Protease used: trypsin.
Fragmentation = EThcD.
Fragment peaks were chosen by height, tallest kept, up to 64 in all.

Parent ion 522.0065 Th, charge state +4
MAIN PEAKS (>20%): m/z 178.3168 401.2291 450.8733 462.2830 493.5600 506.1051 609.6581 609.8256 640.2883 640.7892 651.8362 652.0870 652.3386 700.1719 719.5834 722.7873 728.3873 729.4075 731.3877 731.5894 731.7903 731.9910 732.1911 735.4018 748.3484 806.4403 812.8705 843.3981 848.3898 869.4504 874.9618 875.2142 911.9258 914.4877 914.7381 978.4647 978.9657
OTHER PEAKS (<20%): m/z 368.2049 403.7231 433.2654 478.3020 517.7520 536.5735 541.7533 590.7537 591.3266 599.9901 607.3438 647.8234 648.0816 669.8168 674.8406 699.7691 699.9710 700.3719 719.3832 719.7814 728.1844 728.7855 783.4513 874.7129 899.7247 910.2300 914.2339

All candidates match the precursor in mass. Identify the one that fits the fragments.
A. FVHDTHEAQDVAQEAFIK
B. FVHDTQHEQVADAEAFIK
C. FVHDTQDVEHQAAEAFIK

Choice A, FVHDTHEAQDVAQEAFIK.

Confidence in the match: near certain, 99%
Labelled peaks: 812.8705 [c14(2+)]; 978.9657 [c17(2+) iso1]; 735.4018 [y6]; 450.8733 [b12(3+)]; 640.7892 [b11(2+) iso1]; 640.2883 [b11(2+)]; 978.4647 [c17(2+)]; 748.3484 [c13(2+)]; 806.4403 [y7]; 843.3981 [z15(2+)]; 401.2291 [c3]; 911.9258 [z16(2+)]; 848.3898 [c15(2+)]; 462.2830 [z4]; 493.5600 [b13(3+)]; 478.3020 [y4]; 607.3438 [y5]; 536.5735 [b14(3+)]; 368.2049 [y6(2+)]; 591.3266 [z5]; 674.8406 [y12(2+)]; 541.7533 [c9(2+)]; 590.7537 [b10(2+)]; 517.7520 [parent-NH3(4+)]; 403.7231 [y7(2+)]; 719.3832 [z6]